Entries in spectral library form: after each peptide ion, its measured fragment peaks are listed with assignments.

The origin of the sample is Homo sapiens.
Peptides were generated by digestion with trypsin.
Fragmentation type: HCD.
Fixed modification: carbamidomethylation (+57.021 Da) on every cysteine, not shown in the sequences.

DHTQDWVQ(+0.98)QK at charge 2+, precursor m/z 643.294
110.071 (5.5) = imm. H
120.271 (2.0)
129.102 (16.5) = y1-H2O
130.086 (2.8) = y1-NH3
147.112 (7.0) = y1
148.776 (2.0)
153.251 (2.0)
223.106 (3.7)
225.097 (7.7) = a2
228.131 (3.0)
232.662 (2.6)
235.080 (3.8) = b2-H2O
236.066 (12.0)
239.151 (3.0)
245.090 (3.0)
253.067 (3.8)
253.093 (100.0) = b2
257.160 (4.5) = y2-H2O
258.144 (15.6) = y2-NH3
272.171 (3.3)
274.013 (3.5)
275.170 (11.9) = y2
284.007 (21.0)
288.047 (3.7)
297.030 (3.7)
305.989 (5.1)
313.022 (5.8)
315.039 (31.7)
336.129 (8.0) = b3-H2O
354.140 (13.3) = b3
383.156 (3.3)
385.219 (5.9)
386.203 (17.7) = y3-H2O
387.188 (3.9) = y3-NH3
404.215 (5.1) = y3
471.986 (14.0)
496.989 (7.6)
502.298 (4.8)
503.281 (5.1) = y4
507.964 (6.2)
513.195 (4.9)
550.695 (3.8)
576.774 (7.5) = y9-H2O²⁺
579.209 (4.3) = b5-H2O
597.226 (5.8) = b5
625.283 (6.9)
625.775 (20.6)
634.285 (51.0) = p-H2O²⁺
689.359 (14.9) = y5
755.302 (4.0)
765.288 (4.9) = b6-H2O
783.312 (5.5)
804.391 (5.2) = y6
864.345 (5.0)
882.366 (4.5) = b7
883.347 (4.9)
915.423 (6.0) = y7-NH3
932.445 (13.6) = y7
1015.486 (11.6) = y8-H2O
1033.492 (41.5) = y8
1223.837 (4.0)
Match confidence: firm, 99%

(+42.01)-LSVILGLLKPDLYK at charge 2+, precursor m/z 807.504
116.146 (1.9)
129.103 (6.6) = y1-H2O
130.087 (3.0) = y1-NH3
139.028 (1.9)
147.114 (12.1) = y1
156.104 (3.3) = b1
159.115 (2.6)
180.704 (2.4)
195.575 (3.2)
200.485 (3.2)
225.124 (5.5) = b2-H2O
243.135 (25.8) = b2
284.200 (3.9) = internal-ILG
296.201 (6.2)
310.178 (7.8) = y2
314.210 (6.0) = a3
324.194 (67.5) = b3-H2O
326.173 (4.0) = internal-PDL
342.205 (100.0) = b3
357.144 (3.0)
370.669 (3.2)
406.243 (4.6) = y3-NH3
455.289 (63.6) = b4
523.820 (5.6) = y9²⁺
568.375 (6.0) = b5
580.367 (6.7) = y10²⁺
580.865 (14.2)
597.597 (4.0)
617.334 (5.0) = y5-H2O
625.396 (28.3) = b6
635.345 (75.1) = y5
636.907 (12.1) = y11²⁺
729.957 (5.1) = y13²⁺
730.440 (5.6)
738.475 (6.5) = b7
763.439 (21.4) = y6
764.433 (5.8)
876.526 (20.9) = y7
989.601 (5.0) = y8
1046.631 (75.6) = y9
1159.722 (49.0) = y10
1161.730 (11.8)
1272.807 (21.4) = y11
Match confidence: firm, 99%

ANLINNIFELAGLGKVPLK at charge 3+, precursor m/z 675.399
102.055 (5.5) = imm. E
120.081 (23.6) = imm. F
128.107 (6.2)
129.102 (8.4) = y1-H2O
136.075 (4.9)
141.066 (13.8)
147.113 (12.0) = y1
158.093 (11.6) = a2
169.061 (25.0) = b2-NH3
183.150 (4.5)
184.072 (4.6)
186.087 (100.0) = b2
199.181 (11.8)
200.140 (16.1) = internal-NL-CO
228.135 (15.3) = internal-NL
229.093 (37.1) = internal-NN
229.652 (4.6)
239.515 (7.2)
254.150 (11.3)
271.177 (5.9) = a3
284.327 (4.3)
299.172 (50.9) = b3
318.183 (4.2)
320.755 (4.3)
341.221 (12.7) = internal-NLI
342.177 (29.4) = internal-INN
357.250 (38.8) = y3
358.259 (8.8)
367.235 (18.6)
405.144 (4.4)
456.324 (7.8) = y4
526.336 (5.0)
573.279 (6.9)
598.326 (5.0)
607.273 (4.9)
608.989 (4.5)
636.402 (8.7) = y12²⁺
641.443 (15.5) = y6
644.379 (5.1)
692.949 (7.6)
736.680 (4.8)
749.964 (12.3) = y14²⁺
751.876 (5.3)
754.533 (7.2) = y7
798.053 (5.5)
806.970 (20.2) = y15²⁺
807.474 (22.7) = y15²⁺ 13C
807.987 (9.7)
811.543 (30.5) = y8
863.535 (16.5)
869.015 (6.6)
882.587 (23.5) = y9
883.603 (14.3)
915.548 (12.1)
926.071 (4.7)
995.683 (16.7)
1038.019 (4.9)
1124.732 (15.9)
1253.809 (7.5)
1257.725 (6.9)
1271.763 (33.6) = y12
1272.817 (13.5)
1384.921 (8.6)
1880.820 (5.3)
Match confidence: firm, 99%